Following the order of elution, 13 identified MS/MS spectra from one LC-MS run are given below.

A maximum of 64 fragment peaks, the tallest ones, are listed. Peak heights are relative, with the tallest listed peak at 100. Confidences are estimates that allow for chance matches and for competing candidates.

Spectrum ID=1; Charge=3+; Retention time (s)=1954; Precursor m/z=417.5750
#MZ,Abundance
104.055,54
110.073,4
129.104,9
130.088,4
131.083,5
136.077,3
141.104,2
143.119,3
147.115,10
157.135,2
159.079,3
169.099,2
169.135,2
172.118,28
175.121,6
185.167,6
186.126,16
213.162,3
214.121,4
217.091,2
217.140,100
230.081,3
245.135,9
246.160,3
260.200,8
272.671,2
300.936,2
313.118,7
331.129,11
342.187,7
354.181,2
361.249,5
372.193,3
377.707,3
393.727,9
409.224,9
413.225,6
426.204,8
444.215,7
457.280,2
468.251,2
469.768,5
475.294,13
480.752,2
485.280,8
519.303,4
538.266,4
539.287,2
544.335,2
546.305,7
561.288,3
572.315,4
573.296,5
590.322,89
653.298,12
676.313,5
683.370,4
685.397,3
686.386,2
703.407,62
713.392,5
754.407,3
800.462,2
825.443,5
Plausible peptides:
* NVVIAAHGNSLR: high
Annotated peaks:
imm H: 110.073
y1: 175.121
a2: 186.126
b2: 214.121
y6^2: 342.187
y7^2: 377.707
y8^2: 413.225
y9^2: 469.768
y10^2: 519.303
y5: 546.305
y6: 683.370
y7: 754.407
y8: 825.443

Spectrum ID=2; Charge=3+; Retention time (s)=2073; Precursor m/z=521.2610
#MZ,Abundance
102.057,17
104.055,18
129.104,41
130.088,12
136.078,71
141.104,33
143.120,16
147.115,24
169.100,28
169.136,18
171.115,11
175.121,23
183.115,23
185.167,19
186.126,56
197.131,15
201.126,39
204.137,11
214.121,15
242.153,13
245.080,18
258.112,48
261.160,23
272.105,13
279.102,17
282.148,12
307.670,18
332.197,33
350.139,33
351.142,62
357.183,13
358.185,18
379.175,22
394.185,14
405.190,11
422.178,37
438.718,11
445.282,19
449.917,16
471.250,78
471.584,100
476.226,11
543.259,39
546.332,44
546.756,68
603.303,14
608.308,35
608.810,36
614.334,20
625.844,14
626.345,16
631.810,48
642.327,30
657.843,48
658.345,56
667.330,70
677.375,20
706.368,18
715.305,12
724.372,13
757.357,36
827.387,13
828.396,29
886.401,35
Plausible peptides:
* EVAGISEVRDESDR: very high
Annotated peaks:
a1: 102.057
y1: 175.121
a2: 201.126
int. AGI: 242.153
b3-H2O: 282.148
b4: 357.183
y7^2: 438.718
y9^2: 546.756
y10^2: 603.303
y11^2: 631.810
y12^2: 667.330

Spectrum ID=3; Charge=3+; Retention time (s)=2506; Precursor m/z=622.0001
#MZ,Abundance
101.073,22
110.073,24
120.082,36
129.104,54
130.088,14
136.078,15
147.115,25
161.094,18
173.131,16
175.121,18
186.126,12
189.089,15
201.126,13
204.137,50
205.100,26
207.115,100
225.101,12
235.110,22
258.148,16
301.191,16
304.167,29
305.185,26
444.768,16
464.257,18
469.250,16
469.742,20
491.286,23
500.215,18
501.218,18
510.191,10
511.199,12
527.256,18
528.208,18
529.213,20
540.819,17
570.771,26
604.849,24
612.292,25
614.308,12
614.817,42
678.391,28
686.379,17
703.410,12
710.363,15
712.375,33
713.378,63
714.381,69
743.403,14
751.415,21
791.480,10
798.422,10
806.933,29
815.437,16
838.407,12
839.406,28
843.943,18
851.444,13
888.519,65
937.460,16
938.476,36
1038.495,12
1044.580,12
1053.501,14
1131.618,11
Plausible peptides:
* SFQGANKNEPLTIYGPK: very high
Annotated peaks:
imm Q: 101.073
imm F: 120.082
y1-H2O: 129.104
y1-NH3: 130.088
imm Y: 136.078
y1: 147.115
a2: 207.115
b2: 235.110
y3: 301.191
y8^2: 444.768
y4: 464.257
int. KNEP: 469.250
y6: 678.391
y14^2: 751.415
y7: 791.480
y15-NH3^2: 806.933
y15^2: 815.437
y10: 1131.618

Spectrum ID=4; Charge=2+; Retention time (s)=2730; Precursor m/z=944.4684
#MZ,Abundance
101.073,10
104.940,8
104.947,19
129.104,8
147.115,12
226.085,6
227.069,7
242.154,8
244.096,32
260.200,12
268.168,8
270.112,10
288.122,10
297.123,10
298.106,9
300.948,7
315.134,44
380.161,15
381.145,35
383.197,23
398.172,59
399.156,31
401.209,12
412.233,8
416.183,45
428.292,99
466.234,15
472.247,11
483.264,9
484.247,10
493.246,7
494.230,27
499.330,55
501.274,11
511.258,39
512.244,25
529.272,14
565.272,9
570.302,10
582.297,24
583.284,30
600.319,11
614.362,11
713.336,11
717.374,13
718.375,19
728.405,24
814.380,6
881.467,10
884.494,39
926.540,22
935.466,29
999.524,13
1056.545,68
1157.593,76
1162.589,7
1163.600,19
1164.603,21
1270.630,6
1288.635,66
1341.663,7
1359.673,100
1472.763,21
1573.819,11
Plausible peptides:
* QDATIAMTGDGVNDAPALK: very high
Annotated peaks:
a1: 101.073
y1-H2O: 129.104
y1: 147.115
b2-H2O: 226.085
b2-NH3: 227.069
b2: 244.096
y2: 260.200
int. DAT-H2O: 270.112
int. DAT: 288.122
b3-H2O: 297.123
b3-NH3: 298.106
b3: 315.134
b4-H2O: 398.172
b4-NH3: 399.156
int. DATI: 401.209
b4: 416.183
y4: 428.292
y5: 499.330
a5: 501.274
b5-H2O: 511.258
b5-NH3: 512.244
b5: 529.272
b6-H2O: 582.297
b6-NH3: 583.284
y6: 614.362
b7-H2O: 713.336
y7: 728.405
b8-H2O: 814.380
y9: 884.494
precursor-H2O^2: 935.466
y10: 999.524
y11: 1056.545
y12: 1157.593
y13-H2O: 1270.630
y13: 1288.635
y14-H2O: 1341.663
y14: 1359.673
y15: 1472.763
y16: 1573.819

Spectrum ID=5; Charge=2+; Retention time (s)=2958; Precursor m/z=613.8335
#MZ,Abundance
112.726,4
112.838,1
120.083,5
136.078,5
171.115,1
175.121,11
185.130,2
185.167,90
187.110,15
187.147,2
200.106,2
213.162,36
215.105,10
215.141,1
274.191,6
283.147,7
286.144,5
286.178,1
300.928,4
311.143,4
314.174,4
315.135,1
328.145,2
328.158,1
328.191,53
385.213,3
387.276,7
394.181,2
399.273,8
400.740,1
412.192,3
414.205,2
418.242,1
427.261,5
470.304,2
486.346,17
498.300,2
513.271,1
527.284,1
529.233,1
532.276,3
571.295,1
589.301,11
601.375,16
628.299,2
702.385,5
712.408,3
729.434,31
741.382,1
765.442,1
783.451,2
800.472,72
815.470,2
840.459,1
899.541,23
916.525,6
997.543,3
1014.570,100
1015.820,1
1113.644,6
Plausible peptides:
* FYTLLGPSGSGK: high
Annotated peaks:
imm F: 120.083
imm Y: 136.078
y2-NH3: 187.110
a2: 283.147
b2: 311.143
b3-H2O: 394.181
b3: 412.192
y6: 532.276
y7-H2O: 571.295
y7: 589.301
y8: 702.385
y9: 815.470
y10: 916.525
Apparently also in the isolation window: LVDVAQDVIVR, 2+, precursor 613.87. Ions: y1 175.121, b2 213.162, y2 274.191, b3 328.191, y3 387.276, b4 427.261, y4 486.346, b5 498.300, y5 601.375, y6 729.434, b7 741.382, y7 800.472, b8 840.459, y8 899.541, y9 1014.570, y10 1113.644

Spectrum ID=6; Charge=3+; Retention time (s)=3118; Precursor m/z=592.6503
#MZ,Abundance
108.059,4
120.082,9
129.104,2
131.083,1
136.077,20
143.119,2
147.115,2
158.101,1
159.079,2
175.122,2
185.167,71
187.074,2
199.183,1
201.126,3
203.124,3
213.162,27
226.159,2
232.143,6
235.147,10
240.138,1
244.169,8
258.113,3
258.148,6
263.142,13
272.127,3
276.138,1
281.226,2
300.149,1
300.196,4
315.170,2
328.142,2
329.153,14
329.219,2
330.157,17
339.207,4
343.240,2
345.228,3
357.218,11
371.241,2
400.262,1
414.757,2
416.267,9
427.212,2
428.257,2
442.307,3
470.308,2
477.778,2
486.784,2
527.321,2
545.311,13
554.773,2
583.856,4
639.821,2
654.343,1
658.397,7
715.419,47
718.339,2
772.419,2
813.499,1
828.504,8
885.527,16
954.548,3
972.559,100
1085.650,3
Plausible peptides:
* VGDLLGINYLGTHTM(+15.99)R: high
Annotated peaks:
a2: 129.104
imm Y: 136.077
y1: 175.122
b3: 272.127
y9^2: 554.773
y11^2: 639.821
y6-CH4SO: 654.343
y6: 718.339
Apparently also in the isolation window: VISGLGLEAIGR, 2+, precursor 592.86. Ions: b2 213.162, y2 232.143, b3 300.196, y3 345.228, b4 357.218, y4 416.267, y5 545.311, y6 658.397, y7 715.419, y8 828.504, y9 885.527, y10 972.559, y11 1085.650

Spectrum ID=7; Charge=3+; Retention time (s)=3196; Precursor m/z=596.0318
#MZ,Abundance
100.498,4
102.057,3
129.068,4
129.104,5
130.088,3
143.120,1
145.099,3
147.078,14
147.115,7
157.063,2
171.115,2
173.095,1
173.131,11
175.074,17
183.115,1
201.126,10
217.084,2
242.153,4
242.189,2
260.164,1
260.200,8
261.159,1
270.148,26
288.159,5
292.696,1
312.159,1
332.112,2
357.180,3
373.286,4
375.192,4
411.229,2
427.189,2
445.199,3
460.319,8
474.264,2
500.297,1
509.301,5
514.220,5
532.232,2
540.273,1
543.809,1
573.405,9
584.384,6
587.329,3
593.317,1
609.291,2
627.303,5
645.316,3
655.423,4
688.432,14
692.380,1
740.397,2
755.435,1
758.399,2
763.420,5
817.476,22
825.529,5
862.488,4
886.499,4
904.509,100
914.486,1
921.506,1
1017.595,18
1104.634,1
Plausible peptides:
* LVDHQVAVVGIAPLLNK: high
Annotated peaks:
y1-H2O: 129.104
y1-NH3: 130.088
y1: 147.115
y2: 261.159
y5^2: 292.696
y5: 584.384
b5: 593.317
y6: 655.423
b6: 692.380
b7: 763.420
y8: 825.529
b8: 862.488

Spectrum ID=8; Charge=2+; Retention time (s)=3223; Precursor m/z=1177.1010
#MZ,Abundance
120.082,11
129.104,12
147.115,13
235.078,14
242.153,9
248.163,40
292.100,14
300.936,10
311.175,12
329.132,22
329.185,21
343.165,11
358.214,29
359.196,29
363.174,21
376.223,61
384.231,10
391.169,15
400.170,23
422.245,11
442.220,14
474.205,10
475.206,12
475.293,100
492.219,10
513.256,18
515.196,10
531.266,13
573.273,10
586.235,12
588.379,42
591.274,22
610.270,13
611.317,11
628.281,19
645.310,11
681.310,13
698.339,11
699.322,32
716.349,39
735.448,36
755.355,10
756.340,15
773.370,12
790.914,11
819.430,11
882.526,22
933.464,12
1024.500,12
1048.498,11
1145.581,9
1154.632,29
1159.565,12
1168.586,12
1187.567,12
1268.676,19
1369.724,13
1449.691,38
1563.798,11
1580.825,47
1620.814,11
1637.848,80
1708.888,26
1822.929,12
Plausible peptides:
* GALSMANAGPNTNGSQFFIVQTK: very high
Annotated peaks:
imm F: 120.082
y1-H2O: 129.104
y1: 147.115
b3: 242.153
y2: 248.163
b4-H2O: 311.175
b4: 329.185
y3-H2O: 358.214
y3-NH3: 359.196
y3: 376.223
b5-H2O: 442.220
y4: 475.293
b6-H2O: 513.256
b6: 531.266
y5: 588.379
b7-NH3: 628.281
b7: 645.310
b8-H2O: 698.339
b8-NH3: 699.322
b8: 716.349
y6: 735.448
b9-H2O: 755.355
b9-NH3: 756.340
b9: 773.370
y14^2: 790.914
y15^2: 819.430
y7: 882.526
y10: 1154.632
precursor-NH3^2: 1168.586
y11: 1268.676
y12: 1369.724
y14-NH3: 1563.798
y14: 1580.825
y15-NH3: 1620.814
y15: 1637.848
y16: 1708.888
y17: 1822.929

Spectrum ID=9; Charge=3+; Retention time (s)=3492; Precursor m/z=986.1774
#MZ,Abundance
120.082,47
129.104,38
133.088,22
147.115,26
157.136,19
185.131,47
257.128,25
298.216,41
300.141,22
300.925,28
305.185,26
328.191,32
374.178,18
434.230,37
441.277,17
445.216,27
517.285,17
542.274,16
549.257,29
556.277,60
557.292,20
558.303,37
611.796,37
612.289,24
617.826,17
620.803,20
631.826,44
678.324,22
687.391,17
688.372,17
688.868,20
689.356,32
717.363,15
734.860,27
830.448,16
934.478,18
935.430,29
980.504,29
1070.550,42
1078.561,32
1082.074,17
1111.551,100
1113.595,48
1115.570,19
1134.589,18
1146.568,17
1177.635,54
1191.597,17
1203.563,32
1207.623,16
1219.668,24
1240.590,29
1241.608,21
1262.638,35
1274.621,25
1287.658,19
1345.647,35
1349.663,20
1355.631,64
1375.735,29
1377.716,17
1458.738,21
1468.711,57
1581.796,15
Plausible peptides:
* LAIMEMKPSNFLILDEPTNHLDEGTK: very high
Annotated peaks:
imm F: 120.082
y1-H2O: 129.104
y1: 147.115
a2: 157.136
b2: 185.131
b3: 298.216
y3: 305.185
int. IME: 374.178
y4: 434.230
int. AIME: 445.216
y5: 549.257
y10^2: 556.277
b5: 558.303
y11-H2O^2: 611.796
y11-NH3^2: 612.289
y11^2: 620.803
b11^2: 631.826
y12^2: 678.324
b12^2: 688.372
b12^2 M+1: 688.868
b6: 689.356
y13^2: 734.860
precursor-NH3^3: 980.504
y19^2: 1070.550
y10: 1111.551
b10: 1115.570
y20^2: 1134.589
y21-NH3^2: 1191.597
y11: 1240.590
b11: 1262.638
y12: 1355.631
b12: 1375.735
y13: 1468.711
y14: 1581.796

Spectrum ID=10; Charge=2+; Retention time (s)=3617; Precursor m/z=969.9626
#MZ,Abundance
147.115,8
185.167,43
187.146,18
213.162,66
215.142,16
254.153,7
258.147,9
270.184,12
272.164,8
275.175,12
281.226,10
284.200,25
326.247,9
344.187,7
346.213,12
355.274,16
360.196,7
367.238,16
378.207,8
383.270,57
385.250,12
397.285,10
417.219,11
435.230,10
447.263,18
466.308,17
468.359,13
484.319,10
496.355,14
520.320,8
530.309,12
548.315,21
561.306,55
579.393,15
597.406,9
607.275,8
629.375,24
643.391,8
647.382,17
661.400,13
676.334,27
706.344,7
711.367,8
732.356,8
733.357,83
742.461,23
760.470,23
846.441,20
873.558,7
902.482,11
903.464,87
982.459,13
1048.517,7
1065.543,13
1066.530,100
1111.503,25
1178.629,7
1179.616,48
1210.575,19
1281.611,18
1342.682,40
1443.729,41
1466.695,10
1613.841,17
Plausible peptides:
* TLEEGQAVEFEVETSDR: high
Annotated peaks:
a2: 187.146
b2: 215.142
b3: 344.187
y5: 607.275
y6: 706.344
y8: 982.459
y9: 1111.503
y10: 1210.575
y11: 1281.611
y13: 1466.695

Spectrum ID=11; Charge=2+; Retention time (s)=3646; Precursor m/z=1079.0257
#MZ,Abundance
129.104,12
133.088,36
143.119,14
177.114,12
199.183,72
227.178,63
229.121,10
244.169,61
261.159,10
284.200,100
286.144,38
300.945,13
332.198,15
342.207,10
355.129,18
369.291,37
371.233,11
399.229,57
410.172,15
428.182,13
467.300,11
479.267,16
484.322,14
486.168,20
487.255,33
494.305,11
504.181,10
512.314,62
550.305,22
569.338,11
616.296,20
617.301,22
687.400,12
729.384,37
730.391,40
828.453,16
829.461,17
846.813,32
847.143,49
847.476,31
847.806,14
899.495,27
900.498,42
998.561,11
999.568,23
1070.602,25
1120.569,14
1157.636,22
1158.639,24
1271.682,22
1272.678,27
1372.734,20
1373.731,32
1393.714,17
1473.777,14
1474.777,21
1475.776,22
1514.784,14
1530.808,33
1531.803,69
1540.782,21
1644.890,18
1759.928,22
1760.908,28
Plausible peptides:
* EGEGMIFSSVEEAQIAFANK: high
Annotated peaks:
y1-H2O: 129.104
y2: 261.159
y3: 332.198
b4-H2O: 355.129
y4: 479.267
b5-H2O: 486.168
b5: 504.181
y5: 550.305
y10: 1120.569
y13: 1393.714
y14: 1540.782
Apparently also in the isolation window: IIGIDLGTTNSAVAVLEGGEPK, 2+, precursor 1077.60. Ions: b2 227.178, y2 244.169, b3 284.200, y5 487.255, b5 512.314, y7 729.384, y8 828.453, y9 899.495, b10 998.561

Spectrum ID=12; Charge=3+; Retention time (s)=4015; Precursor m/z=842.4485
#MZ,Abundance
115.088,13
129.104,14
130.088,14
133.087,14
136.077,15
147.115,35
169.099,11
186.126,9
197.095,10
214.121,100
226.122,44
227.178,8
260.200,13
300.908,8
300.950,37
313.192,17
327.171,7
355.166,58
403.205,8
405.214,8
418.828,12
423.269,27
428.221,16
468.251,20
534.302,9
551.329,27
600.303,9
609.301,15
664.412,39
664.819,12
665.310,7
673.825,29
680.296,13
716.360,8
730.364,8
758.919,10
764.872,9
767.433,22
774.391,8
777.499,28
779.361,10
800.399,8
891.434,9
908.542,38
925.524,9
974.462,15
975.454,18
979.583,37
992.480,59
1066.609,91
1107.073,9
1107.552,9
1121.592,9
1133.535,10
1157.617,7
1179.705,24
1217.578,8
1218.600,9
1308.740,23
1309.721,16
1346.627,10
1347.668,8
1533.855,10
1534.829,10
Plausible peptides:
* VNVDGKDYTPQEISAMILQYIK: very high
Annotated peaks:
y1-H2O: 129.104
y1-NH3: 130.088
imm Y: 136.077
y1: 147.115
a2: 186.126
b2-NH3: 197.095
b2: 214.121
int. PQ: 226.122
int. IL: 227.178
y2: 260.200
b3: 313.192
int. TPQ: 327.171
int. PQE: 355.166
int. ISAM: 403.205
y3: 423.269
b4: 428.221
int. PQEI: 468.251
y4-NH3: 534.302
y4: 551.329
b11-H2O^2: 600.303
b11^2: 609.301
y5: 664.412
b12-H2O^2: 664.819
b12-NH3^2: 665.310
b12^2: 673.825
b13^2: 730.364
y13-NH3^2: 758.919
b14-H2O^2: 764.872
y13^2: 767.433
y6: 777.499
b15-H2O^2: 800.399
b8: 891.434
y7: 908.542
b9-H2O: 974.462
b9-NH3: 975.454
y8: 979.583
b9: 992.480
y9: 1066.609
y19^2: 1107.073
y10: 1179.705
y11: 1308.740
b12: 1346.627
y13: 1533.855

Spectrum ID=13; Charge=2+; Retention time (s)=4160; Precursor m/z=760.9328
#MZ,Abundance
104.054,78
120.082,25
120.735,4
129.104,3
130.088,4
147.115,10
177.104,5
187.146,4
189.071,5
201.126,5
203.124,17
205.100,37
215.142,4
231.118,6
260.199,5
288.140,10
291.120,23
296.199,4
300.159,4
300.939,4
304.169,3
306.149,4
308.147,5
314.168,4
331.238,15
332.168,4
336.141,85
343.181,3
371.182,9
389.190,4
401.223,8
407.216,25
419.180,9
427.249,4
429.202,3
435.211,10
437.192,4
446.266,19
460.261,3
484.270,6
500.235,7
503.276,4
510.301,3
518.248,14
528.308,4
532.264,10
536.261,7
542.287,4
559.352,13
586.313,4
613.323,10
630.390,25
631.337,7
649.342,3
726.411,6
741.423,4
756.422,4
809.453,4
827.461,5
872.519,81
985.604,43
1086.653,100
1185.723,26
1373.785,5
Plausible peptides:
* FGMVTILEALDALK: very high
Annotated peaks:
imm M: 104.054
imm F: 120.082
y1-H2O: 129.104
y1-NH3: 130.088
y1: 147.115
a2: 177.104
int. TI-CO: 187.146
int. GM: 189.071
int. VT: 201.126
int. MV-CO: 203.124
b2: 205.100
int. TI: 215.142
int. MV: 231.118
y2: 260.199
int. GMV: 288.140
int. ALD: 300.159
a3: 308.147
y3: 331.238
int. MVT: 332.168
b3: 336.141
int. GMVT: 389.190
a4: 407.216
int. EALD: 429.202
b4: 435.211
y4: 446.266
b5-H2O: 518.248
b5: 536.261
y5: 559.352
y6: 630.390
b6-H2O: 631.337
b6: 649.342
y7-H2O: 741.423
y8: 872.519
y9: 985.604
y10: 1086.653
y11: 1185.723
y13: 1373.785

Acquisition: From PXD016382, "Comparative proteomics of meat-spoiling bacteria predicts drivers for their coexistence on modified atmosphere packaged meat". Proteins were digested with trypsin. Instrument: Q Exactive HF-X, HCD.